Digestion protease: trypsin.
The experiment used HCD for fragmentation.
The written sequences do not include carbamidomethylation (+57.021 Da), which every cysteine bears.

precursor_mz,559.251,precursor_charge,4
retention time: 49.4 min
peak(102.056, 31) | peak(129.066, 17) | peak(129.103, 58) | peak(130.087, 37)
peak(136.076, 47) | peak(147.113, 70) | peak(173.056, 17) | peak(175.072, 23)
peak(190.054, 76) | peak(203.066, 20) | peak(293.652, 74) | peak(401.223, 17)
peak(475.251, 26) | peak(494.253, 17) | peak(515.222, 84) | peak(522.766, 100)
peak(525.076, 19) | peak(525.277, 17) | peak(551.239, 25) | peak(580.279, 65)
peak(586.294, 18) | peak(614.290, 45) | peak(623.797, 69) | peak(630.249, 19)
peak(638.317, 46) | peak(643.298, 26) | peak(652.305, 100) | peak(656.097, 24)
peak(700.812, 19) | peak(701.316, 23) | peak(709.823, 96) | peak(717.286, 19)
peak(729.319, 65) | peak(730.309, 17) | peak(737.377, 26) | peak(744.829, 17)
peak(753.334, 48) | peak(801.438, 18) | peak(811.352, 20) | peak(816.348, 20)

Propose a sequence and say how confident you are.
GDRGEVDSN(+0.98)GSDGGEASRGPWK
How sure: 0.99

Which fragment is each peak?
mz,ion
102.056,E immonium
129.103,y1-H2O
130.087,y1-NH3
147.113,y1
173.056,b2
175.072,DS-CO internal
203.066,DS internal
401.223,y7 2+
494.253,y9 2+
515.222,b5
522.766,y10 2+
580.279,y11 2+
586.294,a6
614.290,b6
623.797,y12 2+
643.298,y13-H2O 2+
652.305,y13 2+
700.812,y14-H2O 2+
701.316,y14-H2O 2+ isotope
709.823,y14 2+
729.319,b7
744.829,y15-NH3 2+
753.334,y15 2+
801.438,y7
816.348,b8

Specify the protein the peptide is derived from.
Lysine-specific demethylase 3B (KDM3B, Q7LBC6), residues 304 to 325.

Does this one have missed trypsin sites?
Missed sites: 2, after R3 and R18.

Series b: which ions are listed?
b2, b5, b6, b7 and b8.